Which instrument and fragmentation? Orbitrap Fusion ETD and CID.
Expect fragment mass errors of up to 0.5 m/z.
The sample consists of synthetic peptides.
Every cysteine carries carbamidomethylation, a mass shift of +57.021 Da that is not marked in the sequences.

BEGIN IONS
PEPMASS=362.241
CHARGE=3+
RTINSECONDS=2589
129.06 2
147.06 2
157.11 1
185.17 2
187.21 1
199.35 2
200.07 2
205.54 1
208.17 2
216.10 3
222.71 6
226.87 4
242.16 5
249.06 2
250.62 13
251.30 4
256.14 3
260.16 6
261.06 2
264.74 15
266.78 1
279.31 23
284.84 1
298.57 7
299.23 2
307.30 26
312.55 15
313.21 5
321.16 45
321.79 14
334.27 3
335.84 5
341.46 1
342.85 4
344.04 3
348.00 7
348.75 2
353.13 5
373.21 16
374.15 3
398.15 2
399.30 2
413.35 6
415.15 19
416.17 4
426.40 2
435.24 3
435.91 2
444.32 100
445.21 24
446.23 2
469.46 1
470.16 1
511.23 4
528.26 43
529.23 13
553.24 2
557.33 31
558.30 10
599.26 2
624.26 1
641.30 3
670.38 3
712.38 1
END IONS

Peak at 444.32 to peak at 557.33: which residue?
Spacing 113.01 -> leucine or isoleucine (L/I), residue mass 113.08.

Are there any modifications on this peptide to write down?
No reportable modification.

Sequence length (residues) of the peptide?
10 residues.

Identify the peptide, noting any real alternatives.
- SKAQILALLK, almost certain

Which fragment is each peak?
260.16 (y2), 373.21 (y3), 444.32 (y4), 557.33 (y5), 279.31 (y5++), 670.38 (y6), 335.84 (y6++), 435.24 (y8++), 216.10 (b2), 415.15 (b4), 528.26 (b5), 264.74 (b5++), 641.30 (b6), 321.16 (b6++), 712.38 (b7), 413.35 (b8++), 129.06 (y1-H2O), 242.16 (y2-H2O), 398.15 (b4-NH3), 511.23 (b5-NH3), 312.55 (b6-H2O++ or b6-NH3++), 374.15 (y3 isotope), 416.17 (b4 isotope), 445.21 (y4 isotope), 529.23 (b5 isotope), 558.30 (y5 isotope)

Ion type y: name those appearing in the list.
y2, y3, y4, y5, y6 and y8.